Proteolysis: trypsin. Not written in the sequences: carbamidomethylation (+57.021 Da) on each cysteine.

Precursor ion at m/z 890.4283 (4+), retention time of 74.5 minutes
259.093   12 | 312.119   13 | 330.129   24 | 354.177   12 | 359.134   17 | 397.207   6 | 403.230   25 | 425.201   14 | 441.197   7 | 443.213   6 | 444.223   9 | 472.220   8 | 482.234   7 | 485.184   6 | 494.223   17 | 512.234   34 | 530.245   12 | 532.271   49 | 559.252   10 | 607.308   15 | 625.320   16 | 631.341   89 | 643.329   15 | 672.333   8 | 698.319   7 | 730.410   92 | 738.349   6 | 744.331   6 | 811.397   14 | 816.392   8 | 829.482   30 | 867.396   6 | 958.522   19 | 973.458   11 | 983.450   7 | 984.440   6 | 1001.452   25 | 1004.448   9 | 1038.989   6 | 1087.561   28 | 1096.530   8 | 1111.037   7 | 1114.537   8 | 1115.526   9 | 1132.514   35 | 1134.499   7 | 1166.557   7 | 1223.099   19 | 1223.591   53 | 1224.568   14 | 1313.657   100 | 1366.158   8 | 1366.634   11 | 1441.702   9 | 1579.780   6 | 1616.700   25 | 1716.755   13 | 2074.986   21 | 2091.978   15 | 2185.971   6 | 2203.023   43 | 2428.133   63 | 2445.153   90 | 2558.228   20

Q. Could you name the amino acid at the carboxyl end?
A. Arginine [R].

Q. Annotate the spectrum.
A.
- y11, 1313.66
- y6, 730.41
- y20, 2445.15
- y5, 631.34
- y20-17, 2428.13
- y20(2+) M+1, 1223.59
- y4, 532.27
- y18-17, 2203.02
- b5-18, 512.23
- y7, 829.48
- y9, 1087.56
- y3, 403.23
- b9, 1001.45
- b3, 330.13
- y17-17, 2074.99
- y21, 2558.23
- y8, 958.52
- y20(2+), 1223.10
- internal WGD, 359.13
- b6-18, 625.32
- y17, 2091.98
- b6, 643.33
- b4-18, 425.20
- b7-18, 811.40
- b3-18, 312.12
- b2, 259.09
- b5, 530.25
- internal PQQ, 354.18
- y16-18(2+), 973.46
- internal SLWG, 444.22
- y12, 1441.70
- b10, 1114.54
- b10-18, 1096.53
- internal LWGD, 472.22
- b9-18, 983.45
- internal PQQQ, 482.23
- b4, 443.21
- internal PEEE, 485.18
- internal PQQQQQ, 738.35

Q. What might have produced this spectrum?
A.
  EEALSLWGDLPQQQQQEHQPEEEVVVEVER (firm)